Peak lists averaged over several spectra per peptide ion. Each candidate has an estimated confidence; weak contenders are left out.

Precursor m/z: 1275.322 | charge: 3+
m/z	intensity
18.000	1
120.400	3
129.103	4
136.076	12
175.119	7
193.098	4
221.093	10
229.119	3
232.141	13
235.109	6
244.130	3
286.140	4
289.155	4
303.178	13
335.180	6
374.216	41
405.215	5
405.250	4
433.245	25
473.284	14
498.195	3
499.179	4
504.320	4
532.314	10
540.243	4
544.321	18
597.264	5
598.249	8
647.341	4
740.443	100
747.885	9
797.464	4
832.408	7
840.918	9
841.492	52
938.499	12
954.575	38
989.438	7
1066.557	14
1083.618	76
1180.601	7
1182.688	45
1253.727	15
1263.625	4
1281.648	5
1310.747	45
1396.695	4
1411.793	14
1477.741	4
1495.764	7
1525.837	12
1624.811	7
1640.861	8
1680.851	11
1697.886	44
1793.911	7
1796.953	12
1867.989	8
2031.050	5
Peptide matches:
- GYIVVDKYQNTNVEGIYAVGDNTGAVELTPVAVAAGR	99%
Modified residues: none
Chemical formula: C169H267N45O56
Monoisotopic mass: 3822.9428 Da
Cleavages seen: 30 of 36
Peak labels: [(136.076, "imm. Y"), (175.119, "y1"), (193.098, "a2"), (221.093, "b2"), (229.119, "int(VE)"), (232.141, "y2"), (235.109, "int(YA)"), (244.130, "int(DK)"), (286.140, "int(VEG)"), (303.178, "y3"), (374.216, "y4"), (405.215, "int(GIYA)"), (405.250, "a4"), (433.245, "b4"), (473.284, "y5"), (504.320, "a5"), (532.314, "b5"), (544.321, "y6"), (647.341, "b6"), (740.443, "y8"), (747.885, "b13(2+)"), (832.408, "b15-NH3(2+)"), (840.918, "b15(2+)"), (841.492, "y9"), (938.499, "b8"), (954.575, "y10"), (1066.557, "b9"), (1083.618, "y11"), (1180.601, "b10"), (1182.688, "y12"), (1253.727, "y13"), (1281.648, "b11"), (1310.747, "y14"), (1411.793, "y15"), (1477.741, "b13-NH3"), (1525.837, "y16"), (1640.861, "y17"), (1697.886, "y18"), (1793.911, "b16"), (1796.953, "y19"), (1867.989, "y20"), (2031.050, "y21")]

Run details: The sample analysed here came from Escherichia coli. Peptide fragmentation: HCD.